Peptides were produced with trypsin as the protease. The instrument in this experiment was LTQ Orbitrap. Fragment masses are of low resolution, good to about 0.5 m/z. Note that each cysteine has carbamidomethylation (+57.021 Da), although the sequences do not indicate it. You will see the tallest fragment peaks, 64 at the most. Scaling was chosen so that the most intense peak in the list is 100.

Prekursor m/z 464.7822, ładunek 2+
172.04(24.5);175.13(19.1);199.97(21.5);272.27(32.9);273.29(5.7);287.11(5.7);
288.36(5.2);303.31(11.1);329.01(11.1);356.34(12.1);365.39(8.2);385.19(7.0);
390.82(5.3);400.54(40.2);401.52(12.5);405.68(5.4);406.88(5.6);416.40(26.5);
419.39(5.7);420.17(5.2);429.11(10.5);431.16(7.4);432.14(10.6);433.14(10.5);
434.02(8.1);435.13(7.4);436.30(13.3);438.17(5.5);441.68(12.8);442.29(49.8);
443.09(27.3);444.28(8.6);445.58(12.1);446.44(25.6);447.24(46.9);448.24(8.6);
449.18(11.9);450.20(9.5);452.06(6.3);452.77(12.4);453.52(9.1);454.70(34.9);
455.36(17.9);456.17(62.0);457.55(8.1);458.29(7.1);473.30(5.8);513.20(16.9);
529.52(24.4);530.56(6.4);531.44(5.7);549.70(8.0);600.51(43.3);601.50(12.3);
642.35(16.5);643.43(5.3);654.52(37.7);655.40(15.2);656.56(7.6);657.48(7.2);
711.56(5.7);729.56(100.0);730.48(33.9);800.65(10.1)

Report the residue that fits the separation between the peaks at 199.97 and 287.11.
Taking the difference yields 87.14, in agreement with serine (S), residue mass 87.03.

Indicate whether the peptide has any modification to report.
No.

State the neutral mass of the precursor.
Neutral mass = 2 × (m/z − 1.00728) = 927.550 Da.

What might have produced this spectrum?
#1 QASIIIQR (confidence 98%)

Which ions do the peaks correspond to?
175.13: y1
303.31: y2
416.40: y3
529.52: y4
642.35: y5
729.56: y6
365.39: y6^2+
800.65: y7
199.97: b2
287.11: b3
513.20: b5
711.56: y6-H2O
172.04: a2
456.17: prec-H2O^2+
530.56: y4 iso1
643.43: y5 iso1
730.48: y6 iso1

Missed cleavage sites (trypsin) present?
Missed sites: 0.